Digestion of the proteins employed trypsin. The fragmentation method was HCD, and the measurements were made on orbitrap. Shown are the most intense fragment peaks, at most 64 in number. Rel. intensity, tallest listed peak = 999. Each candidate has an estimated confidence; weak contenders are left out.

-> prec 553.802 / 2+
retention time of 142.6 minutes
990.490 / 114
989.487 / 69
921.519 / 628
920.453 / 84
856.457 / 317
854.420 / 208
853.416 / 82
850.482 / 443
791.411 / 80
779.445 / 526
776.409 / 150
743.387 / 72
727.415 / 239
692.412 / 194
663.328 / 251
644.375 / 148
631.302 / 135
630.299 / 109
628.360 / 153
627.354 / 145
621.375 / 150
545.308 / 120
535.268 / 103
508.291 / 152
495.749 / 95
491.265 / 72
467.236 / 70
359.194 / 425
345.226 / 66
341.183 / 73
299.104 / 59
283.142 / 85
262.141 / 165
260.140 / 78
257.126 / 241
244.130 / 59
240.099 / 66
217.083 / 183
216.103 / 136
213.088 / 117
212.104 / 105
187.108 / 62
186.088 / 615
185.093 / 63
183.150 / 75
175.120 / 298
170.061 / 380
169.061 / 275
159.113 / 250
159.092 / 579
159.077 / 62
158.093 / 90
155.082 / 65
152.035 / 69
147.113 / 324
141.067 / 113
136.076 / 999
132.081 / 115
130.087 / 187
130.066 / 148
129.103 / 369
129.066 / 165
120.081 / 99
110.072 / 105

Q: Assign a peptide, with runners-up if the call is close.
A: GQAASALYGIR
Match confidence: 0.99

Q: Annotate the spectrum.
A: 175.120 y1 +R | 345.226 y3 +GI | 508.291 y4 +Y | 621.375 y5 +L | 692.412 y6 +A | 779.445 y7 +S | 850.482 y8 +A | 921.519 y9 +A | 186.088 b2 +GQ | 257.126 b3 +A | 491.265 y4-NH3 | 169.061 b2-NH3 | 240.099 b3-NH3 | 158.093 a2 | 136.076 imm. Y

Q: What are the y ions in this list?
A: y1, y3, y4, y5, y6, y7, y8 and y9.

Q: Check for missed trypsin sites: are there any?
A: Count: 0.